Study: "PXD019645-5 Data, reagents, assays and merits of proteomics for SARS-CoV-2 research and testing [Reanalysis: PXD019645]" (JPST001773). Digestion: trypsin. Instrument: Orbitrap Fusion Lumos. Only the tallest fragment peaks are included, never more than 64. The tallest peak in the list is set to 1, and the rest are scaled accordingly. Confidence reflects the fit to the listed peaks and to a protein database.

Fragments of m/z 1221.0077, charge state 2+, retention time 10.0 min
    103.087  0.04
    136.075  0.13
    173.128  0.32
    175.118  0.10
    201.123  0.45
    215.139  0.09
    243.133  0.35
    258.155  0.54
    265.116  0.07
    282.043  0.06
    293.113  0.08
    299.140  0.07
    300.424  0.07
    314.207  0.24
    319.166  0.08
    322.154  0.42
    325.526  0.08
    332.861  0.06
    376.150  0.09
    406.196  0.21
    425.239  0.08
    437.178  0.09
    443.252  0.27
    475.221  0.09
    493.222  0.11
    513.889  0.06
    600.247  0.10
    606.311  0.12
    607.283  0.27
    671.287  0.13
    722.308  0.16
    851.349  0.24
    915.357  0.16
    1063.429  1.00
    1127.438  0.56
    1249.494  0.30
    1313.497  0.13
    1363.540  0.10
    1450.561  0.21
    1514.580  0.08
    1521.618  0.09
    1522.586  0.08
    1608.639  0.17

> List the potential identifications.
#1 TVIEYYSASNGEPDEDAYDM(ox)R - 99%

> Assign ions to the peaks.
1063.429 y9-CH4SO; 1127.438 y9; 258.155 y2-CH4SO; 201.123 b2; 322.154 y2; 243.133 int. IE; 173.128 a2; 1249.494 y11-CH4SO; 607.283 y5-CH4SO; 443.252 b4; 851.349 y7-CH4SO; 314.207 b3; 406.196 int. IEY; 1608.639 y15-CH4SO; 915.357 y7; 722.308 y6-CH4SO; 136.075 imm Y; 1313.497 y11; 671.287 y5; 606.311 b5; 600.247 y4; 175.118 y1; 1363.540 y12-CH4SO; 1521.618 y14-CH4SO; 215.139 int. IE-CO; 437.178 y3; 425.239 b4-H2O; 1514.580 y13; 293.113 int. EY; 265.116 int. EY-CO

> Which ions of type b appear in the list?
b2, b3, b4 and b5.